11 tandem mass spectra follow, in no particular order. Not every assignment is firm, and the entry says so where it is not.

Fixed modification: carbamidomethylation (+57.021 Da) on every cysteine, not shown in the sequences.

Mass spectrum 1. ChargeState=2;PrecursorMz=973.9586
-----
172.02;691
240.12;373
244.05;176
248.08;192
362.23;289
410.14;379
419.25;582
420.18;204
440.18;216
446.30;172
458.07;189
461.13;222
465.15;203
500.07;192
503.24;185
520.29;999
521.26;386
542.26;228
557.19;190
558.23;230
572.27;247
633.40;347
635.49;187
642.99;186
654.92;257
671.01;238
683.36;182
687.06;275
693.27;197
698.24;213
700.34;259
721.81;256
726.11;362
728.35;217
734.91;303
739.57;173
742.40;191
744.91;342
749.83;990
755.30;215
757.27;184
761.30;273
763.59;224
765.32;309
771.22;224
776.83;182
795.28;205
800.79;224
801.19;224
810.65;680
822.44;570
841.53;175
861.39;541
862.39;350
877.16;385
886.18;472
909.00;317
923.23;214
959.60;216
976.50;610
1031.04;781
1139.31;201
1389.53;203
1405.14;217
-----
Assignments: {"y2+ +TK": 248.08, "y3+ +N": 362.23, "y4+ +G": 419.25, "y5+ +T": 520.29, "y6+ +I": 633.40, "y8+ +NN": 861.39, "y9+ +D": 976.50, "b2+ +GN": 172.02, "b6+": 558.23, "y5-NH3+": 503.24, "b5-NH3+": 440.18, "y4+ iso1": 420.18, "y5+ iso1": 521.26, "y8+ iso1": 862.39}
ID: GNIN(deam)GTGNELDNNITGNTK
Confidence: 0.90

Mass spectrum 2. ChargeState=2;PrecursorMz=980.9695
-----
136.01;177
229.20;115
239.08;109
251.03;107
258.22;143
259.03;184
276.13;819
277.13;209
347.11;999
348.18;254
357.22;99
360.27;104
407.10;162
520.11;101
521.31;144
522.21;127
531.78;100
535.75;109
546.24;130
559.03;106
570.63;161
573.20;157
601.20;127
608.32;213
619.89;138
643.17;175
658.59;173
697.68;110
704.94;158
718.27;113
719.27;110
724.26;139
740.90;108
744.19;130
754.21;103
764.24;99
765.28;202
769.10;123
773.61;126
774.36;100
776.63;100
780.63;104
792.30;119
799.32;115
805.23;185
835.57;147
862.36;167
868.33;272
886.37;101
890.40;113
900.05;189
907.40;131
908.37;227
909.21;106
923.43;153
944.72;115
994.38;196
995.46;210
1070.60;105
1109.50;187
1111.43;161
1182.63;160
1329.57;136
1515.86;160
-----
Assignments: {"y4+": 521.31, "y5+ +S": 608.32, "y9+": 994.38, "y10+ +N(deam)": 1109.50, "y12+ +GY": 1329.57, "b2+ +FQ": 276.13, "b3+ +A": 347.11, "b11+": 1111.43, "y3-NH3+": 357.22, "y8-NH3+": 890.40, "b2-NH3+": 259.03, "y8+ or y17++": 907.40, "Y immonium": 136.01}
ID: FQAVGEGYN(deam)SGLESFVQK
Confidence: 0.85

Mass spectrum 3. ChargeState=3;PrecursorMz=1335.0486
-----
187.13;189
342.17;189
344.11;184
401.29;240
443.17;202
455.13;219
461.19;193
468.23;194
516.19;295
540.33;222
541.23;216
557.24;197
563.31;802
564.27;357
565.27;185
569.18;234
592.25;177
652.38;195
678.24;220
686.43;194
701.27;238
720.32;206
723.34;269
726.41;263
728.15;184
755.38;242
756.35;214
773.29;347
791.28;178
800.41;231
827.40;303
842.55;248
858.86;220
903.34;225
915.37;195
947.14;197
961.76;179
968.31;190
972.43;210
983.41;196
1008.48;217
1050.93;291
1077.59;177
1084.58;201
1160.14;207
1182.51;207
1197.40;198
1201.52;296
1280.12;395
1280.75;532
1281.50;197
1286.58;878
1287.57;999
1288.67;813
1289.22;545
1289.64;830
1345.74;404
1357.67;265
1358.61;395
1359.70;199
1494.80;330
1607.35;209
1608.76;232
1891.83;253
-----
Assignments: {"y5+": 563.31, "y6+ +D": 678.24, "y7+ +L": 791.28, "y12+": 1286.58, "y13+ +A": 1357.67, "y14+ +H": 1494.80, "y16+ +GG": 1608.76, "y19+ +GIL": 1891.83, "y32+++": 1077.59, "y35+++ +DKE": 1201.52, "b3+ +TIW": 401.29, "b4+ +D": 516.19, "b6+ +KE": 773.29, "b8+ +AQ": 972.43, "b20++": 1084.58, "b22++ +IL": 1197.40, "b26++": 1358.61, "b6-H2O+": 755.38, "b10-H2O+": 1182.51, "a2+": 187.13, "y25+++ or b7-NH3+": 827.40, "y5+ iso1": 564.27}
ID: TIWDKEAQEVILPSTTGQLGILGGHAPLLTALDTGVMR isolated at M+1
Confidence: 0.75
Alternatives: TIWDKEAQEVILPSTTGQ(deam)LGILGGHAPLLTALDTGVMR [0.05]

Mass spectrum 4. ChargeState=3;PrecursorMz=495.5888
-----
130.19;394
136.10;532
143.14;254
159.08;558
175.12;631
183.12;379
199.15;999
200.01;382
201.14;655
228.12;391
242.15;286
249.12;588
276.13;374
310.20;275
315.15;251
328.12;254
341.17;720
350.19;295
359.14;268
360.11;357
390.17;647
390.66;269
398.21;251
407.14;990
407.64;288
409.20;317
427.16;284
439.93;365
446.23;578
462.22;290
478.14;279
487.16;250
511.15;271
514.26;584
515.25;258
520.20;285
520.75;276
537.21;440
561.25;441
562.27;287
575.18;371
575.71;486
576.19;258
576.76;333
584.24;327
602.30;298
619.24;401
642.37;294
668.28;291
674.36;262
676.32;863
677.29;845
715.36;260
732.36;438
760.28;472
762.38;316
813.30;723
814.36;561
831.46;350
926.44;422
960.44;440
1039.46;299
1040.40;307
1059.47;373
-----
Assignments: {"y1+ +R": 175.12, "y4+ +ALS": 446.23, "y5+ +D": 561.25, "y6+ +N(deam)": 676.32, "y7+ +H": 813.30, "y7++": 407.14, "y8+ +L": 926.44, "y10++ +QL": 584.24, "y10+++": 390.17, "y7-H2O++": 398.21, "b6-H2O++ or b6-NH3++": 328.12, "b9-H2O++ or y9-H2O++": 511.15, "b9++ or y9++": 520.20, "b9+ or y9+": 1039.46}
ID: MSVQLLHN(deam)DALSR
Confidence: 0.95

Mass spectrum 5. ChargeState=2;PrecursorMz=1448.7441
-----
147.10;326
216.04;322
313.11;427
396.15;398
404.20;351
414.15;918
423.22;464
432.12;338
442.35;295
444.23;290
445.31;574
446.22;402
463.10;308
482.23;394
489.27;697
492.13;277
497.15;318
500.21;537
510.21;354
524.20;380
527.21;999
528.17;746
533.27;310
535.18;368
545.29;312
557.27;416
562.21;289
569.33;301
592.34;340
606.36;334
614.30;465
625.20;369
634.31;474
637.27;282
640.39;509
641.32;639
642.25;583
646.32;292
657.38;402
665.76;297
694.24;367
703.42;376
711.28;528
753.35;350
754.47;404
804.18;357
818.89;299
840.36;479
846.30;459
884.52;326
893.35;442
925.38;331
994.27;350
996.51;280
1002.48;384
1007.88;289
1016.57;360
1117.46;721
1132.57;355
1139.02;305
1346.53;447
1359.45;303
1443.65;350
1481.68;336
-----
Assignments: {"y1+ +K": 147.10, "y4+ +SIW": 533.27, "y5+ +I": 646.32, "y6+ +G": 703.42, "b4+": 432.12, "b5+ +I": 545.29, "b3-H2O+": 313.11, "b4-H2O+": 414.15, "b5-H2O+": 527.21, "b6-H2O+": 640.39, "b6-NH3+": 641.32, "b7-H2O+": 753.35, "b7-NH3+": 754.47}
ID: TDNTIIINPYQTNEFIDVTGISIWK isolated at M+1
Confidence: 0.90

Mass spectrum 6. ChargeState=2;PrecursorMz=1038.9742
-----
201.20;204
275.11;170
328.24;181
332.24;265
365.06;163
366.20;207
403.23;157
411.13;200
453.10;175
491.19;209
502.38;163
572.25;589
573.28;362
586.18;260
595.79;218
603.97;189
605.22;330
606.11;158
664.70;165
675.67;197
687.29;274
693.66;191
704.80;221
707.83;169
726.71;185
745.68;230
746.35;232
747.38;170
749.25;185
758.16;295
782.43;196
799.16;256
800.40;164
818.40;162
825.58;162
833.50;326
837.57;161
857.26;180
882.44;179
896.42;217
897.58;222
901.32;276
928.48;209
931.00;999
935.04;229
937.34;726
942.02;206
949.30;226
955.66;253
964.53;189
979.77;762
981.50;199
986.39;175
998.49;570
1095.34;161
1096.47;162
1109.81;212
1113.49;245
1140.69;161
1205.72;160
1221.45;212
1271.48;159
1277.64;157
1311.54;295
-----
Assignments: {"y2+ +QK": 275.11, "y3+ +G": 332.24, "y4+ +A": 403.23, "y6+ +DS": 605.22, "y9+ +M(ox)IV": 964.53, "y17++": 931.00, "b9+": 998.49, "b10+ +D": 1113.49, "b3-H2O+": 328.24, "b8-NH3+": 882.44, "b10-NH3+": 1096.47, "b12++ or y7-NH3+": 687.29, "b9-NH3+ or y18++": 981.50, "y6+ iso1": 606.11}
ID: DTETSN(deam)HLVDM(ox)IVDSAGQK
Confidence: 0.90

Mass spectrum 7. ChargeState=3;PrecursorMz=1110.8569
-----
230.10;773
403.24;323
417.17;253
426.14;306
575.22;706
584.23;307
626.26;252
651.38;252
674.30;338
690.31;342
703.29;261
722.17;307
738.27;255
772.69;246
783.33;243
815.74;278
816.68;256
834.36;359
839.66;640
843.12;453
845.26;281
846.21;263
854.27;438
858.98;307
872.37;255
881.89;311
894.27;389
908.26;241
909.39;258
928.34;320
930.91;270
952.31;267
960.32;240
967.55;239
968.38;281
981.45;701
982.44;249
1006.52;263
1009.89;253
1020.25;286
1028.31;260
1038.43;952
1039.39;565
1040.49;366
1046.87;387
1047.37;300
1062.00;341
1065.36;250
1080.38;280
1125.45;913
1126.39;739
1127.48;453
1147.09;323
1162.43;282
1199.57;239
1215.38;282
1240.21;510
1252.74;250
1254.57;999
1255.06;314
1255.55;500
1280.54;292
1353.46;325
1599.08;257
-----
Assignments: {"y3+ +EVR": 403.24, "y5+ +GD": 575.22, "y6+ +V": 674.30, "y8+ +GY": 894.27, "y9+ +S": 981.45, "y10+ +G": 1038.43, "y11+ +S": 1125.45, "y12+ +E": 1254.57, "y13+ +V": 1353.46, "b4-H2O+": 426.14, "b7-H2O+": 738.27, "b9-NH3+": 909.39, "b18-NH3++ or b18-H2O++": 930.91, "y9+ iso1": 982.44, "y10+ iso1": 1039.39, "y11+ iso1": 1126.39}
ID: EGKEPSQGIGYLDDGTMVVVESGSGYVGDEVR isolated at M+1
Confidence: 0.90

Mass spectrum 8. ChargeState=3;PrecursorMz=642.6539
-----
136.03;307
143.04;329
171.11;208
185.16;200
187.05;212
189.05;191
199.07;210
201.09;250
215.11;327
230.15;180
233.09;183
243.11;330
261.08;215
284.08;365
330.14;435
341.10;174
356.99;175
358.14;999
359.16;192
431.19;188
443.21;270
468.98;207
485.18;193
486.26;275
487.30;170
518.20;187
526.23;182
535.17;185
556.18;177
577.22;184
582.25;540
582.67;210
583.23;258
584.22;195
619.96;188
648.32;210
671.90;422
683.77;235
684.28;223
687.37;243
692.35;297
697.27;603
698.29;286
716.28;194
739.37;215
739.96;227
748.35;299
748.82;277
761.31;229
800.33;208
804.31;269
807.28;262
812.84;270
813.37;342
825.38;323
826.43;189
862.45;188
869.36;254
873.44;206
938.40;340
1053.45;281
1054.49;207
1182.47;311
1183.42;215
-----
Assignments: {"y2+ +NK": 261.08, "y3+ +P": 358.14, "y5+ +SH": 582.25, "y6+ +N(deam)": 697.27, "y7+ +K": 825.38, "y8+ +I": 938.40, "y9+ +D": 1053.45, "y10+ +E": 1182.47, "y11++ +I": 648.32, "y12++ +A": 683.77, "y13++ +E": 748.35, "y14++ +E": 813.37, "y15++ +L": 869.36, "b2+ +ST": 189.05, "b4+ +LE": 431.19, "b8+": 873.44, "b15+++": 556.18, "y2-H2O+": 243.11, "y3-NH3+": 341.10, "b3-H2O+": 284.08, "b13++ or a7+": 716.28, "y3+ iso1": 359.16, "y6+ iso1": 698.29, "y7+ iso1": 826.43, "y9+ iso1": 1054.49, "y10+ iso1": 1183.42}
ID: STLEEAIEDIKN(deam)SHPNK
Confidence: 0.95

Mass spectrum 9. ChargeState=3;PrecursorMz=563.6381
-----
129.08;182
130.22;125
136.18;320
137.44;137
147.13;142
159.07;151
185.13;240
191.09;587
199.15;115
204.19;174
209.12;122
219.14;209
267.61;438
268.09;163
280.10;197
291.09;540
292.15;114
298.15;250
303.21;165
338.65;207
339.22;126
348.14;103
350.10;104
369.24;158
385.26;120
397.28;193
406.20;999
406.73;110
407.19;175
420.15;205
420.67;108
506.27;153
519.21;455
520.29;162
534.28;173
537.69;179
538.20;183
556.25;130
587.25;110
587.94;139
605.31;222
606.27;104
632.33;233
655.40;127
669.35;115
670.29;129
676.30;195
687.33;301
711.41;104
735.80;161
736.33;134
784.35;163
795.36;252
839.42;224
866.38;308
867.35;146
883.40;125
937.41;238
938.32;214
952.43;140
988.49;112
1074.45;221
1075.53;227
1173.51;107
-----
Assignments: {"y1+ +K": 147.13, "y3+ +SG": 291.09, "y4+ +N(deam)": 406.20, "y5+ +I": 519.21, "y6+ +L": 632.33, "y7+ +Y": 795.36, "y8+ +A": 866.38, "y9+ +A": 937.41, "y10+ +H": 1074.45, "y10++": 538.20, "y11+ +V": 1173.51, "y13++ +SI": 687.33, "y14++ +P": 735.80, "b2+ +FA": 219.14, "y1-H2O+": 129.08, "a2+": 191.09, "y11++ or a6+": 587.25, "Y immonium": 136.18, "y5+ iso1": 520.29, "y8+ iso1": 867.35}
ID: FAPSIVHAAYLIN(deam)SGK
Confidence: 0.98

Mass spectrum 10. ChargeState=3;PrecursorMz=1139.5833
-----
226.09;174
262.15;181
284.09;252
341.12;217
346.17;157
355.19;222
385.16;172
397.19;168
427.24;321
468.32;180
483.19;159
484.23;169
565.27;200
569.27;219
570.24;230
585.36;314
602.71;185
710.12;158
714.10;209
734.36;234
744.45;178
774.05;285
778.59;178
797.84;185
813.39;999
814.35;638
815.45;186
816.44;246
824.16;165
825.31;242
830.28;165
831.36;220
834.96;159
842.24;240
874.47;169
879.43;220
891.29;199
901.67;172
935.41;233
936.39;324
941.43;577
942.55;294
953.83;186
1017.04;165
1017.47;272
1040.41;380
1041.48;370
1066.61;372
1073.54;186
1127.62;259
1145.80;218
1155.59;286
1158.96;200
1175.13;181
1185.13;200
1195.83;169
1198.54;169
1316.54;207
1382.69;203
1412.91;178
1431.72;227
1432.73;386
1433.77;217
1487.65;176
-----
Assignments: {"y2+ +SR": 262.15, "y7+": 813.39, "y8+ +K": 941.43, "y9+ +V": 1040.41, "y15++": 830.28, "y17++ +NP": 935.41, "y18++ +Y": 1017.47, "y22+++": 834.96, "y23++ +E": 1316.54, "b3+ +LGL": 284.09, "b15++": 879.43, "b19++": 1066.61, "y5-H2O+": 570.24, "y7+ iso1": 814.35, "y8+ iso1": 942.55}
ID: LGLFPQEELNNQYNPDGTTMLVKPQNLVSR isolated at M+1
Confidence: 0.75
Alternatives: LGLFPQEELNNQYNPDGTTMLVKPQN(deam)LVSR [0.05]

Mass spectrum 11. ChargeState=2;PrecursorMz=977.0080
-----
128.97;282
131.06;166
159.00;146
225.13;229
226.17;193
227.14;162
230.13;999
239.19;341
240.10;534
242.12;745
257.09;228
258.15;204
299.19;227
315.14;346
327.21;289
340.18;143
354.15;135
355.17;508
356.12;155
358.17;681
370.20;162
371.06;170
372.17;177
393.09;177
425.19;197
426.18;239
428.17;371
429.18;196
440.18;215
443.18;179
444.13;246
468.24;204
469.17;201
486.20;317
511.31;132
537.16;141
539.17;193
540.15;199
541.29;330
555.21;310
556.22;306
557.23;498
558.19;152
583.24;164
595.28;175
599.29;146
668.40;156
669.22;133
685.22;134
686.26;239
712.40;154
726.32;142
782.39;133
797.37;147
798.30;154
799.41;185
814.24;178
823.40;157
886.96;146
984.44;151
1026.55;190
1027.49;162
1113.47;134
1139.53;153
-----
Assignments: {"y2+ +PN": 230.13, "y3+ +K": 358.17, "y4+ +Q": 486.20, "y5+ +I": 599.29, "y6+ +L": 712.40, "y8+ +WQ": 1026.55, "y9+ +L": 1139.53, "b2+ +IQ": 242.12, "b3+ +E": 371.06, "b6+ +NAE": 685.22, "b7+ +E": 814.24, "b9+ +LW": 1113.47, "y3-H2O+": 340.18, "y7-NH3+": 823.40, "b2-NH3+": 225.13, "b3-NH3+": 354.15, "b5-NH3+": 539.17, "b7-NH3+": 797.37, "y4-H2O+ or b4-NH3+": 468.24, "W immonium": 159.00}
ID: IQENAEELWQLIQKPN
Confidence: 0.99

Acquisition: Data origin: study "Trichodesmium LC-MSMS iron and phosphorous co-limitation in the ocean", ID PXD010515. Organism of origin: Trichodesmium erythraeum IMS101. Sample conditions: strain: IMS101. The proteins had been digested by trypsin. The instrument used was Orbitrap Fusion. Low-resolution MS/MS; allow 0.5 m/z on fragment masses.